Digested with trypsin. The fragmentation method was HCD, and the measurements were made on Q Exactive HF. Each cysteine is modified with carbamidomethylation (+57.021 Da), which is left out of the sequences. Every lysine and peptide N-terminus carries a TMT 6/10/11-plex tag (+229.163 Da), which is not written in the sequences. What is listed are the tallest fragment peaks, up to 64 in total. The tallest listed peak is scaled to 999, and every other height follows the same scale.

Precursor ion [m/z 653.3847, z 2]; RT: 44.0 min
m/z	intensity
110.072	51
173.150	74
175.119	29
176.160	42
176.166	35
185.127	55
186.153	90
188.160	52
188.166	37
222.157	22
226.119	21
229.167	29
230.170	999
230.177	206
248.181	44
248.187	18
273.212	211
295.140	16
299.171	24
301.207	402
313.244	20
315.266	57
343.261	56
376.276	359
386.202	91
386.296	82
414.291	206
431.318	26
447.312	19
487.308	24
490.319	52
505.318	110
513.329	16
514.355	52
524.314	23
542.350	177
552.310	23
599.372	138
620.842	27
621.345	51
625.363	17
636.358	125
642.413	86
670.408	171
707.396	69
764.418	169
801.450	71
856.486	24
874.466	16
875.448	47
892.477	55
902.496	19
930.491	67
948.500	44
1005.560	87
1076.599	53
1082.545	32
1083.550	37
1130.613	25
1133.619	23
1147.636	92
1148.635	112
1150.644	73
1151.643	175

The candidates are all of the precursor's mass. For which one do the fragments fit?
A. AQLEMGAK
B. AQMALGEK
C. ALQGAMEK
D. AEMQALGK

Choice C (ALQGAMEK). b and y ions matched to peaks: 7 for A, 6 for B, 14 for C and 4 for D.

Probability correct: 0.99
Assignments:
230.170,whole tag
273.212,a1
299.171,internal-LQG
301.207,b1
376.276,y1
386.296,a2
414.291,b2
487.308,y2-H2O
505.318,y2
514.355,a3
542.350,b3
599.372,b4
636.358,y3
642.413,a5
670.408,b5
707.396,y4
764.418,y5
801.450,b6
874.466,y6-H2O
875.448,y6-NH3
892.477,y6
902.496,a7
930.491,b7
1005.560,y7